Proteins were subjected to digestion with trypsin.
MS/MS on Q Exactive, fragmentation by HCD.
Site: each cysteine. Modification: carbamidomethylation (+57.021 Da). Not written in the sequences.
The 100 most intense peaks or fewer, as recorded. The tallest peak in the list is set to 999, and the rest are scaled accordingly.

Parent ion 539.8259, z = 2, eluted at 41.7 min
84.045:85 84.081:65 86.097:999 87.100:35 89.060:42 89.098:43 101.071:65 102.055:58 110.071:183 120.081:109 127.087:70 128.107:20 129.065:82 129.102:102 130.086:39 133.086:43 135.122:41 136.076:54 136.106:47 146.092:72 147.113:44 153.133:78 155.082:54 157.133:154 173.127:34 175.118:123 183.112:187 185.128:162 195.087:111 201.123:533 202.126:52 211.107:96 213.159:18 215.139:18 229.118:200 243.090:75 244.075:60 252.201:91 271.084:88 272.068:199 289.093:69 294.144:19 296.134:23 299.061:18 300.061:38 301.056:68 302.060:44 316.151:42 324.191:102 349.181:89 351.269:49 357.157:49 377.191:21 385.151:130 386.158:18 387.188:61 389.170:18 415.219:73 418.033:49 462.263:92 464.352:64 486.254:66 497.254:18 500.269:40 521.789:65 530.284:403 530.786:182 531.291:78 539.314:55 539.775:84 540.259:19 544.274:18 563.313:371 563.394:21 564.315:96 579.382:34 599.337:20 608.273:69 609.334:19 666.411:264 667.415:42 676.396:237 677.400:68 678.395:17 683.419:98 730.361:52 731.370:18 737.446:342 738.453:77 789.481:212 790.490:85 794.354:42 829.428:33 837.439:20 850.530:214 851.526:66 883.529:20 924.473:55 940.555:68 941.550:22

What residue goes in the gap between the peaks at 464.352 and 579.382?
The gap comes to 115.030. The residue that fits is aspartate (D), residue mass 115.027.

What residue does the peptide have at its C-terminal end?
K, that is, lysine.

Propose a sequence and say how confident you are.
EVLASDLVVK(+6.02), almost certain

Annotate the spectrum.
84.045 [E-H2O immonium], 86.097 [L/I immonium], 87.100 [L/I immonium M+1], 102.055 [a1], 135.122 [y1-H2O], 136.106 [y1-NH3], 153.133 [y1], 201.123 [a2], 202.126 [a2 M+1], 211.107 [b2-H2O], 229.118 [b2], 252.201 [y2], 316.151 [int(SDL)], 324.191 [b3-H2O], 351.269 [y3], 387.188 [int(LASD)], 415.219 [int(SDLV)], 464.352 [y4], 500.269 [b5], 579.382 [y5], 666.411 [y6], 667.415 [y6 M+1], 737.446 [y7], 738.453 [y7 M+1], 850.530 [y8], 851.526 [y8 M+1]

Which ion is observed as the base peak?
The m/z 86.097 peak is L/I immonium, meaning the immonium ion of leucine or isoleucine.